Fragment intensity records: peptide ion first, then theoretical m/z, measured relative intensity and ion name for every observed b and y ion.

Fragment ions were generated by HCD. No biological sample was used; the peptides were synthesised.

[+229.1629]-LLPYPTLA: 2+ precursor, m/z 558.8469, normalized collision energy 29
203.139 19 y2
343.254 3 b1
401.239 18 y4
456.338 23 b2
553.391 3 b3
716.454 100 b4
914.555 28 b6

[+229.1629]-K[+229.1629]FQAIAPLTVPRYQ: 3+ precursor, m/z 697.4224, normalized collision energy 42
147.076 7 y1
294.218 11 b1²⁺
310.140 9 y2
367.752 17 b2²⁺
431.781 100 b3²⁺
467.300 75 b4²⁺
523.842 35 b5²⁺
559.360 30 b6²⁺
563.294 25 y4
587.428 11 b1
607.887 3 b7²⁺
662.362 7 y5
664.429 7 b8²⁺
714.953 2 b9²⁺
734.497 5 b2
763.410 16 y6
862.555 11 b3
876.494 9 y7
933.592 13 b4
973.547 29 y8
1044.584 14 y9
1046.676 5 b5
1117.713 4 b6
1157.668 4 y10
1228.705 5 y11
1356.763 1 y12
1503.832 3 y13

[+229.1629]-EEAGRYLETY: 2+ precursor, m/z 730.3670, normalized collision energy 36
182.081 62 y1
283.129 40 y2
359.213 54 b1
386.711 65 b5²⁺
488.255 65 b2
524.785 25 b7²⁺
559.292 58 b3
589.306 100 b8²⁺
616.314 40 b4
639.830 25 b9²⁺
901.441 17 y7
972.479 88 y8
1101.521 73 y9

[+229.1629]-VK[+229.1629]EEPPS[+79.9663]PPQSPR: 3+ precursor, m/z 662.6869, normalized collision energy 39
175.119 13 y1
272.172 11 y2
292.661 1 y5²⁺
329.239 7 b1
341.188 7 y6²⁺
343.752 7 b2²⁺
359.204 5 y3
408.273 31 b3²⁺
472.794 98 b4²⁺
487.262 2 y4
521.321 49 b5²⁺
521.740 5 y9²⁺
569.847 4 b6²⁺
584.315 10 y5
681.368 100 y6
686.497 1 b2
750.399 8 b9²⁺
944.582 14 b4
1042.472 2 y9

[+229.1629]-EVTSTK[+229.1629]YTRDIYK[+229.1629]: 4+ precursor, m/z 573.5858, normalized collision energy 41
270.173 5 y2²⁺
342.204 2 y6³⁺
359.213 56 b1
376.276 95 y1
384.229 3 y4²⁺
458.281 26 b2
462.279 3 y5²⁺
508.964 13 b9³⁺
512.803 5 y6²⁺
515.645 10 y8³⁺
539.339 100 y2
547.307 56 b10³⁺
549.327 7 y9³⁺
552.837 64 b6²⁺
559.329 16 b3
578.338 5 y10³⁺
585.001 3 b11³⁺
594.335 8 y7²⁺
612.021 10 y11³⁺
634.369 17 b7²⁺
639.356 5 b12³⁺
645.043 25 y12³⁺
646.361 11 b4
652.423 32 y3
684.892 12 b8²⁺
747.409 3 b5
762.943 1 b9²⁺
767.450 22 y4
772.964 2 y8²⁺
820.456 3 b10²⁺
823.488 1 y9²⁺
867.004 4 y10²⁺
876.998 2 b11²⁺
917.527 5 y11²⁺
958.530 2 b12²⁺
967.062 6 y12²⁺

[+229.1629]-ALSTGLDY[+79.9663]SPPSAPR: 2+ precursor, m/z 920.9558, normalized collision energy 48
175.119 39 y1
272.172 44 y2
301.207 100 b1
343.209 19 y3
414.291 44 b2
430.241 6 y4
501.323 26 b3
527.294 14 y5
602.371 10 b4
624.346 34 y6
659.393 26 b5
711.378 6 y7
772.477 8 b6
887.504 30 b7
954.408 8 y8
1130.533 3 b8

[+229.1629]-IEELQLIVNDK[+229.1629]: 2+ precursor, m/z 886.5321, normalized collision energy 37
343.254 36 b1
376.276 100 y1
472.297 40 b2
491.303 17 y2
601.339 64 b3
605.346 44 y3
704.414 52 y4
714.424 45 b4
817.498 34 y5
842.482 85 b5
930.582 26 y6
955.566 71 b6
1058.641 19 y7
1068.650 49 b7
1167.719 20 b8
1171.725 14 y8
1281.762 6 b9
1300.767 10 y9
1396.788 18 b10
1429.810 15 y10

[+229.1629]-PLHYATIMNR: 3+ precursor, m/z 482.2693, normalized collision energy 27
175.119 12 y1
289.187 100 b3²⁺
370.718 60 b4²⁺
406.237 43 b5²⁺
420.202 20 y3
434.721 3 y7²⁺
440.307 60 b2
456.761 15 b6²⁺
503.250 5 y8²⁺
513.303 3 b7²⁺
533.286 20 y4
577.366 69 b3
634.334 60 y5
635.844 2 b9²⁺
705.371 55 y6
740.429 1 b4
868.435 24 y7

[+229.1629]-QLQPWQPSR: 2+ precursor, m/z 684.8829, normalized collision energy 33
175.119 35 y1
358.229 62 b1
359.204 27 y3
471.313 41 b2
487.262 7 y4
599.371 100 b3
673.342 6 y5
696.424 3 b4
770.394 72 y6
882.503 16 b5
898.453 20 y7
1010.562 33 b6
1011.537 55 y8
1194.647 7 b8

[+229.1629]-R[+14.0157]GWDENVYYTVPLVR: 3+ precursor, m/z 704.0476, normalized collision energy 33
175.119 19 y1
242.666 7 y4²⁺
274.187 3 y2
379.711 70 b4²⁺
444.232 21 b5²⁺
484.324 55 y4
501.254 92 b6²⁺
550.788 100 b7²⁺
583.393 22 y5
632.320 70 b8²⁺
684.440 62 y6
713.851 24 b9²⁺
758.415 6 b4
764.375 18 b10²⁺
813.909 9 b11²⁺
847.504 73 y7
887.457 4 b5
968.512 3 b14²⁺
1001.500 20 b6
1010.567 58 y8
1100.569 19 b7
1109.635 6 y9
1223.678 6 y10
1263.632 7 b8
1352.721 11 y11

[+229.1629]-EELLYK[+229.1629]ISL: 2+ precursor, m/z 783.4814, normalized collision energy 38
219.134 2 y2
332.218 2 y3
359.213 43 b1
488.255 64 b2
601.339 53 b3
604.379 9 y8²⁺
617.876 100 b6²⁺
674.418 44 b7²⁺
689.476 23 y4
714.424 53 b4
717.934 27 b8²⁺
852.539 26 y5
877.487 25 b5
965.623 14 y6
1207.750 9 y8

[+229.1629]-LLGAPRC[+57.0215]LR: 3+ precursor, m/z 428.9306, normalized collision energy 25
175.119 33 y1
288.203 7 y2
343.254 21 b1
351.197 9 y5²⁺
386.716 4 y6²⁺
419.279 12 b6²⁺
448.234 13 y3
456.338 8 b2
471.769 21 y8²⁺
499.294 23 b7²⁺
513.360 100 b3
555.836 40 b8²⁺
584.397 53 b4

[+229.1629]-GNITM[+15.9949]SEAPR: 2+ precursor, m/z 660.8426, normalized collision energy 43
175.119 54 y1
272.172 46 y2
287.192 27 b1
343.209 100 y3
401.235 69 b2
472.251 22 y4
514.319 50 b3
559.283 20 y5
615.366 47 b4
762.402 4 b5
849.434 3 b6
978.476 4 b7